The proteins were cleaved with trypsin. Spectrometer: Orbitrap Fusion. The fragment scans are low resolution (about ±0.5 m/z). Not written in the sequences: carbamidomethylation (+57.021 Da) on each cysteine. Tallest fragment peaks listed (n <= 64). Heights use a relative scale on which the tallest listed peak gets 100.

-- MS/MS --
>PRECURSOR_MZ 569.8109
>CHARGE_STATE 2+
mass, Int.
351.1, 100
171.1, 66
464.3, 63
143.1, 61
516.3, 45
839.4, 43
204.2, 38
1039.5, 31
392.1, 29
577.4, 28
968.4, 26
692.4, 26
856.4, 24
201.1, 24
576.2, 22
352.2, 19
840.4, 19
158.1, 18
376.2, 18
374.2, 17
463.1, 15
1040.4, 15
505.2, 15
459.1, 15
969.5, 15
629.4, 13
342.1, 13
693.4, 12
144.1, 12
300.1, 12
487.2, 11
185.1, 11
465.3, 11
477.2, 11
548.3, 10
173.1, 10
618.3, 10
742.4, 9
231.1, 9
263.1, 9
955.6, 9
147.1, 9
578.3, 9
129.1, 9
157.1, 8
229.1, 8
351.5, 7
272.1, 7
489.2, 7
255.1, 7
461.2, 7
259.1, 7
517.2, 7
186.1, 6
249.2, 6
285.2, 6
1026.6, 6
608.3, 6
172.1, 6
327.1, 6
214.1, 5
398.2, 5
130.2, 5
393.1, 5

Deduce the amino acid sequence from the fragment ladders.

Given a precursor m/z of 569.8109 and a charge of 2+, the neutral mass equals 1137.607 Da.

For the y series, read from the C-terminus and start from water plus a proton (19.018):
y1 147.1: +128.1 = K/Q
y2 204.2: +57.1 = G
y3 351.1: +146.9 = F
y4 464.3: +113.2 = L/I
y5 577.4: +113.1 = L/I
y6 692.4: +115.0 = D
y7 839.4: +147.0 = F
y8 968.4: +129.0 = E
y9 1039.5: +71.1 = A
Last y -> MH+ (whole peptide): 99.1 = V

b series read N-terminus first; origin at a proton (1.007):
b2 171.1: +170.1 = a gap that could be A + V, or G + L/I
b3 300.1: +129.0 = E

Matched peptide: VAEFDIIFGK. Calculated mass: 1137.607 Da. The masses do not tell L from I or K from Q, so that choice is not read from the ladders.

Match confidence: 0.99
Ion assignments:
y3+	351.1
b2+	171.1
y4+	464.3
a2+	143.1
y7+	839.4
y2+	204.2
y9+	1039.5
y5+	577.4
y8+	968.4
y6+	692.4
y7+ iso1	840.4
y9+ iso1	1040.4
y8+ iso1	969.5
y6+ iso1	693.4
b3+	300.1
y4+ iso1	465.3
y1+	147.1
y5+ iso1	578.3
y1-H2O+	129.1
a3+	272.1